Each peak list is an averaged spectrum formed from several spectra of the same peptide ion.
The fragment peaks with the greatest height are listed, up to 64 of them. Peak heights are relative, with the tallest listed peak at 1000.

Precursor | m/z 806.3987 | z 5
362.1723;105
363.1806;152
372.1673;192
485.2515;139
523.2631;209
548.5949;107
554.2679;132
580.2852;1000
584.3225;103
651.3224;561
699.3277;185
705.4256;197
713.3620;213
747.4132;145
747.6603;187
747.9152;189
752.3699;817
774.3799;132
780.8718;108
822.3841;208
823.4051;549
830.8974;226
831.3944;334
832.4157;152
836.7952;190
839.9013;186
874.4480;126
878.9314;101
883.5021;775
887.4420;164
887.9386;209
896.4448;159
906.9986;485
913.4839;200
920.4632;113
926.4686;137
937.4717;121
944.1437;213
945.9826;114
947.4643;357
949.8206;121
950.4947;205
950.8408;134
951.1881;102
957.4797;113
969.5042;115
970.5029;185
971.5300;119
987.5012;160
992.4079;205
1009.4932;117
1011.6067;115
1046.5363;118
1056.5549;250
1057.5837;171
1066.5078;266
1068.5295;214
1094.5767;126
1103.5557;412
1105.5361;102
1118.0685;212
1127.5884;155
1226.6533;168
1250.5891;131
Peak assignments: 523.2631 y5, 580.2852 y6, 651.3224 y7, 752.3699 y8, 823.4051 y9, 1009.4932 y10, 1066.5078 y11, 1068.5295 y21 2+, 1118.0685 y22 2+
Ranked matches:
  QVSDGVAHIHASFN(deam)N(deam)TIVTITDRQGNALGWATAGGSGFR: 85%
Share of listed intensity explained: 28%; Cleavages seen: 9 of 38; Source protein: Small ribosomal subunit protein uS11 (rpsK, P0A7R9); Taxon: Escherichia coli; Stretches of unproven order: Q1-I17, T19-L28, G35-R39

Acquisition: The origin of the sample is Escherichia coli. Fragmentation method: HCD.